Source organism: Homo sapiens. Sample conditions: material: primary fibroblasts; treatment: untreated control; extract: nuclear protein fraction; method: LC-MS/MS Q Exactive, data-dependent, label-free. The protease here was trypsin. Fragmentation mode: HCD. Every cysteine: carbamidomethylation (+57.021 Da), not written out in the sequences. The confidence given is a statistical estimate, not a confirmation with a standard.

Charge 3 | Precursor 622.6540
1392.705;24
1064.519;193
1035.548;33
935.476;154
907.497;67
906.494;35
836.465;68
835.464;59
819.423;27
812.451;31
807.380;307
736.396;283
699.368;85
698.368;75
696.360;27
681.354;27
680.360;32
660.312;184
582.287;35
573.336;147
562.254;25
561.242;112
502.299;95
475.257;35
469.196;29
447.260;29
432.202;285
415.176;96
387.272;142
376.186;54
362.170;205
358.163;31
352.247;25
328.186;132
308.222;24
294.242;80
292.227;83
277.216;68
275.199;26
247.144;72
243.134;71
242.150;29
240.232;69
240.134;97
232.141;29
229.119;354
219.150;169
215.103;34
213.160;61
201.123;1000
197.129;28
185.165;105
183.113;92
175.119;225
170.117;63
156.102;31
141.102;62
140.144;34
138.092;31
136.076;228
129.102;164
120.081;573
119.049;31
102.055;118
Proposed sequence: DLFVDLVEKFVEPCR
Reliability: very strong, 99%
Error: +0.5 ppm
Bond coverage: 10 of 14
Source protein: Acidic fibroblast growth factor intracellular-binding protein (FIBP, O43427)
Residues: 301-315
Neutral mass: 1864.940 Da
Residues whose order the peaks leave open: D1-L2, D5-V7, P13-C14
Peak identities:
mz,ion
102.055,imm(E)
120.081,imm(F)
175.119,y1
185.165,int LV-CO
201.123,a2
213.160,int LV
215.103,int VD
219.150,int FV-CO
229.119,b2
247.144,int FV
328.186,int VDL
362.170,int FVD
376.186,b3
415.176,y3-NH3
432.202,y3
447.260,a4
475.257,b4
561.242,y4
660.312,y5
696.360,y11²⁺
807.380,y6
819.423,y13²⁺
935.476,y7
1064.519,y8